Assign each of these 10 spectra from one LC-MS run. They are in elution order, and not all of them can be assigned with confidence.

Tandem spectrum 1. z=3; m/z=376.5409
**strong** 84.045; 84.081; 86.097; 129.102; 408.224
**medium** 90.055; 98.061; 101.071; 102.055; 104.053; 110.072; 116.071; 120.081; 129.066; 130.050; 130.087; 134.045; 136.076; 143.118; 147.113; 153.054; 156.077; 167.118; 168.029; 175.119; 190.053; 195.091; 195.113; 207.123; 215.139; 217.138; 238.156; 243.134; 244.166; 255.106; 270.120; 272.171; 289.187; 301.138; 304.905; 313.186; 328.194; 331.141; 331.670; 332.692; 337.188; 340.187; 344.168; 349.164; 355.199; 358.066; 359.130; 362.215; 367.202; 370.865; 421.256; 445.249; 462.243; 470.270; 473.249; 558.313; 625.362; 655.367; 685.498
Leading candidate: RSTQPHFVR
Conf.: medium
Peak assignments: 84.045 (imm. Q-17), 101.071 (imm. Q), 110.072 (imm. H), 120.081 (imm. F), 175.119 (y1), 370.865 (p-17^3), 421.256 (y3), 445.249 (a4), 473.249 (b4), 558.313 (y4), 655.367 (y5)

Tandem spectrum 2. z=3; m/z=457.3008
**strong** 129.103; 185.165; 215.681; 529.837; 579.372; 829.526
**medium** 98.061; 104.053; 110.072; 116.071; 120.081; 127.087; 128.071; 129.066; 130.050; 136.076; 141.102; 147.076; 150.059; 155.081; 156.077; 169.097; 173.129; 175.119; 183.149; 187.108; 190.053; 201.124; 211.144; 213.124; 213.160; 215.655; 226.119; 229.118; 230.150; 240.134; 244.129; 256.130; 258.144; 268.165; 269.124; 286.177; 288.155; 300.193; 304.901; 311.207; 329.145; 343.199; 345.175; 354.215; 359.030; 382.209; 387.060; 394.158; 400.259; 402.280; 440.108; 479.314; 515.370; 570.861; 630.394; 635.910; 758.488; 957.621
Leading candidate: VIVTKAKDIVKR
Conf.: high
Elemental formula: C62H116N18O16 | Backbone bonds with an ion: 10 of 11 | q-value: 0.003
Peak assignments: 173.129 (VT-28 internal), 175.119 (y1), 185.165 (a2), 201.124 (VT internal), 213.160 (b2), 229.118 (DI internal), 230.150 (TK internal), 244.129 (KD internal), 400.259 (VTKA internal), 402.280 (y3), 479.314 (y8^2), 515.370 (y4), 529.837 (y9^2), 570.861 (y10-17^2), 579.372 (y10^2), 630.394 (y5), 635.910 (y11^2), 758.488 (y6), 829.526 (y7), 957.621 (y8)

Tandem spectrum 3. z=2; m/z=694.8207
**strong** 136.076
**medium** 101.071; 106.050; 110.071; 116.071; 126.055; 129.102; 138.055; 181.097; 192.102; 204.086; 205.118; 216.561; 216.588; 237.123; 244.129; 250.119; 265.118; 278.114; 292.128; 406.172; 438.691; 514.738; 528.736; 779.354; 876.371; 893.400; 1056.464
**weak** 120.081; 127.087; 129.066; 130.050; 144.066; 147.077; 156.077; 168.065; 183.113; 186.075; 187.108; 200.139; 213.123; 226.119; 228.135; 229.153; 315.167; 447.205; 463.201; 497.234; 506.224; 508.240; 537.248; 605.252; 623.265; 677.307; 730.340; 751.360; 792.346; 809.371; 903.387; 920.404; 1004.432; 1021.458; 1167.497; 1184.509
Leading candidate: YTDKDGVNYQVS
Conf.: high
Elemental formula: C60H89N15O23 | Backbone bonds with an ion: 8 of 11 | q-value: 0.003
Peak assignments: 101.071 (imm. Q), 106.050 (y1), 136.076 (imm. Y), 187.108 (y2-18), 200.139 (QV-28 internal), 205.118 (y2), 228.135 (QV internal), 237.123 (a2), 244.129 (DK internal), 250.119 (NY-28 internal), 265.118 (b2), 278.114 (NY internal), 292.128 (YQ internal), 315.167 (y3-18), 406.172 (NYQ internal), 438.691 (b8-17^2), 447.205 (b8^2), 508.240 (b4), 528.736 (b9^2), 605.252 (b5-18), 623.265 (b5), 751.360 (a7), 779.354 (b7), 876.371 (b8-17), 893.400 (b8), 1056.464 (b9), 1167.497 (b10-17), 1184.509 (b10)

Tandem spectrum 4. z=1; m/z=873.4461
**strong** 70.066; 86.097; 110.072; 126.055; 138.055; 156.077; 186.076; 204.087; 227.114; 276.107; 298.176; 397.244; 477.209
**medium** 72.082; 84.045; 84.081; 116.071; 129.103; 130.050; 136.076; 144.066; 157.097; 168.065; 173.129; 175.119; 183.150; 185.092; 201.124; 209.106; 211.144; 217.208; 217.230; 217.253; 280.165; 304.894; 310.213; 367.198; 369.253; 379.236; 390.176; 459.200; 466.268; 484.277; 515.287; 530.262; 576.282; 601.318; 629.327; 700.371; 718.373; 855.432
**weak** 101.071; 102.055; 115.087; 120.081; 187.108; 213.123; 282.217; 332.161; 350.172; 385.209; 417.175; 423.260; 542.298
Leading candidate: SPLVSYAH
Conf.: low
Other possibilities: SPIVSYAH [low]
Leucine and isoleucine cannot be told apart here.
Peak assignments for the leading candidate: 70.066 (imm. P), 72.082 (imm. V), 86.097 (imm. L/I), 110.072 (imm. H), 136.076 (imm. Y), 156.077 (y1), 157.097 (a2), 183.150 (PL-28 internal), 185.092 (b2), 187.108 (VS internal), 211.144 (PL internal), 227.114 (y2), 298.176 (b3), 310.213 (PLV internal), 332.161 (VSY-18 internal), 350.172 (VSY internal), 379.236 (b4-18), 390.176 (y3), 397.244 (b4), 459.200 (y4-18), 466.268 (b5-18), 477.209 (y4), 484.277 (b5), 576.282 (y5), 629.327 (b6-18), 700.371 (b7-18), 718.373 (b7), 855.432 (p-18)

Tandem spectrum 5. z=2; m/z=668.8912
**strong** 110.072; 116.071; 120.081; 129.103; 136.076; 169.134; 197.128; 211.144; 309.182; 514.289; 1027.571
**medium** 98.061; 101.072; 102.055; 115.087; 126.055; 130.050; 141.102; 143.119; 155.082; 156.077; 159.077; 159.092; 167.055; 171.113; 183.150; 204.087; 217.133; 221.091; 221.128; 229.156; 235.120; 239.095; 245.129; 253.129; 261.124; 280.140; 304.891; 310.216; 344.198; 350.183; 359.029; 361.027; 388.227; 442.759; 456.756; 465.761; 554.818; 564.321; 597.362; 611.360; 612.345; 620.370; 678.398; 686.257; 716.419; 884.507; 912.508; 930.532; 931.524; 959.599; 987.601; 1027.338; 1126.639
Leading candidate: IPVPVDRPIPHP
Conf.: high
Elemental formula: C63H101N17O15 | Backbone bonds with an ion: 8 of 11 | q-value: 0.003
Peak assignments: 98.061 (y1-18), 110.072 (imm. H), 116.071 (y1), 169.134 (PV-28 internal), 183.150 (a2), 197.128 (PV internal), 211.144 (b2), 235.120 (y2-18), 253.129 (y2), 310.216 (b3), 350.183 (y3), 456.756 (y8-18^2), 465.761 (y8^2), 514.289 (y9^2), 554.818 (y10-18^2), 611.360 (b11^2), 612.345 (y11^2), 678.398 (PVDRPI internal), 716.419 (y6), 912.508 (y8-18), 959.599 (a9), 987.601 (b9), 1027.571 (y9), 1126.639 (y10)

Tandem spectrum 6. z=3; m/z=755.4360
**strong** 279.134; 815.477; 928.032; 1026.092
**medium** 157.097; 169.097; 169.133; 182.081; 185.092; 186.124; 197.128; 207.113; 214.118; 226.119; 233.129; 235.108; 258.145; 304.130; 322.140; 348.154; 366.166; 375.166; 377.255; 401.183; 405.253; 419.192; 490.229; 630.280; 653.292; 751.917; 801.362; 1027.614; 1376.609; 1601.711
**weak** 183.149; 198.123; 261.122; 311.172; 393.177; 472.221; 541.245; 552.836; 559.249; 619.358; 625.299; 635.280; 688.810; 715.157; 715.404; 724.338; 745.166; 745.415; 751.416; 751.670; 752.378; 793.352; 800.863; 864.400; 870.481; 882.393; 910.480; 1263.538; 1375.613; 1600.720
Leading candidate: NVPVPQPITVDRPVPVAVNRP
Conf.: fairly high
Elemental formula: C102H170N30O28 | Backbone bonds with an ion: 5 of 20 | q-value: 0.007
Peak assignments: 186.124 (a2), 214.118 (b2), 311.172 (b3), 552.836 (y10^2), 815.477 (y15^2), 928.032 (y17^2), 1026.092 (y19^2)

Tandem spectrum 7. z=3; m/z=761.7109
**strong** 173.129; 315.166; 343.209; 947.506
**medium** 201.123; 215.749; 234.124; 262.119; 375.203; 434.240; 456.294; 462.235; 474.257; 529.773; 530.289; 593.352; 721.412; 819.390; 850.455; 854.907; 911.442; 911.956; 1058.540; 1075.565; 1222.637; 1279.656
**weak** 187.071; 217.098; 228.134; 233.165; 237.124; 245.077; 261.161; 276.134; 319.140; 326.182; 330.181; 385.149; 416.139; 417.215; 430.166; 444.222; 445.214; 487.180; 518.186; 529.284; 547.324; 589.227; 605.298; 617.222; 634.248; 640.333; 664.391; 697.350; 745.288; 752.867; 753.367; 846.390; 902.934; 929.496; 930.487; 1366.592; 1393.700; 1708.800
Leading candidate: SLNFIADENGFQPEGAHLPRA
Conf.: high
Elemental formula: C101H151N29O32 | Backbone bonds with an ion: 16 of 20 | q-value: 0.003
Peak assignments: 173.129 (a2), 187.071 (AD internal), 201.123 (b2), 228.134 (LN internal), 233.165 (FI-28 internal), 234.124 (NF-28 internal), 245.077 (DE internal), 261.161 (FI internal), 262.119 (NF internal), 276.134 (FQ internal), 315.166 (b3), 319.140 (NGF internal), 326.182 (y3-17), 343.209 (y3), 375.203 (LNF internal), 416.139 (DENG internal), 417.215 (y8-17^2), 434.240 (a4), 444.222 (b4-18), 456.294 (y4), 462.235 (b4), 474.257 (y9^2), 529.284 (y10-18^2), 529.773 (y10-17^2), 593.352 (y5), 640.333 (y12^2), 664.391 (y6), 697.350 (y13^2), 721.412 (y7), 752.867 (y14-18^2), 753.367 (y14-17^2), 819.390 (y15^2), 846.390 (y16-17^2), 850.455 (y8), 854.907 (y16^2), 902.934 (y17-17^2), 911.442 (y17^2), 929.496 (y9-18), 930.487 (y9-17), 947.506 (y9), 1058.540 (y10-17), 1075.565 (y10), 1222.637 (y11), 1279.656 (y12), 1393.700 (y13), 1708.800 (y16)

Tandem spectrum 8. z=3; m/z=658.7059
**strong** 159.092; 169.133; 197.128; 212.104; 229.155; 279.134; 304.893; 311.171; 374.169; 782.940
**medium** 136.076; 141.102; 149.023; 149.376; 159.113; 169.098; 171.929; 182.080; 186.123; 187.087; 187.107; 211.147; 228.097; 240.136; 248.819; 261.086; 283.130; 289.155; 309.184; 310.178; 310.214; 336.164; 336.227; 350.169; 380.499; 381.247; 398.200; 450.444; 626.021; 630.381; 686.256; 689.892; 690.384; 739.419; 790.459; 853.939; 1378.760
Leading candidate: VPNVSVVDLTARLGKAATY
Conf.: fairly high
Elemental formula: C88H148N24O27 | Backbone bonds with an ion: 7 of 18 | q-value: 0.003
Peak assignments: 136.076 (imm. Y), 169.133 (a2), 182.080 (y1), 197.128 (b2), 283.130 (y2), 311.171 (b3), 398.200 (PNVS internal), 689.892 (y13^2), 739.419 (y14^2), 782.940 (y15^2), 1378.760 (y13)

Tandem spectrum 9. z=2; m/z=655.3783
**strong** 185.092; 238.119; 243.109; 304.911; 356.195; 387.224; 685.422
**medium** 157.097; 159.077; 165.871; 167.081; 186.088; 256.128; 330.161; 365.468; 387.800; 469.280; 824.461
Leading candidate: NAGILGQGIVPSAL
Conf.: low
Other possibilities: NAGIIGQGIVPSAL [low]
Leucine and isoleucine cannot be told apart here.
Peak assignments for the leading candidate: 157.097 (PS-28 internal), 159.077 (SA internal), 167.081 (PS-18 internal), 185.092 (PS internal), 186.088 (b2), 238.119 (PSA-18 internal), 243.109 (b3), 256.128 (PSA internal), 356.195 (b4), 387.224 (y4), 469.280 (b5), 824.461 (b9)

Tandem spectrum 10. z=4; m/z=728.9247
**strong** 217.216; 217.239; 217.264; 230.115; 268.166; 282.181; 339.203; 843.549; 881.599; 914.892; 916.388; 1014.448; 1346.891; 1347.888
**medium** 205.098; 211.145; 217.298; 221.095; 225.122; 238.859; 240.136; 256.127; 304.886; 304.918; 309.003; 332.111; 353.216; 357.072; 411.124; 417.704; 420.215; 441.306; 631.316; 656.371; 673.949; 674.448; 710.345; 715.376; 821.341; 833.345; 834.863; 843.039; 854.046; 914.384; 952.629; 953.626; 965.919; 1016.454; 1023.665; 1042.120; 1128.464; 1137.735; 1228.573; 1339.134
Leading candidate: none found

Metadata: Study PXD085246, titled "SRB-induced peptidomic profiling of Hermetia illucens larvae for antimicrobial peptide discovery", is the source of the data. Species: Hermetia illucens. Whole larvae collected 24 h after injection were ground in liquid nitrogen and lysed in 8 M urea with protease inhibitor, sonicated and centrifuged; peptides were collected by ultrafiltration and analysed by EASY-nLC 1200 nanoLC-MS/MS on a Q Exactive HF-X. Sample details: material: whole larvae; time: fifth-instar larvae, 24 h after challenge; treatment: untreated control; extract: 8 M urea lysate, ultrafiltration filtrate (peptides). Prep note: protease digestion skipped. How were the spectra acquired? On Q Exactive HF-X, using HCD.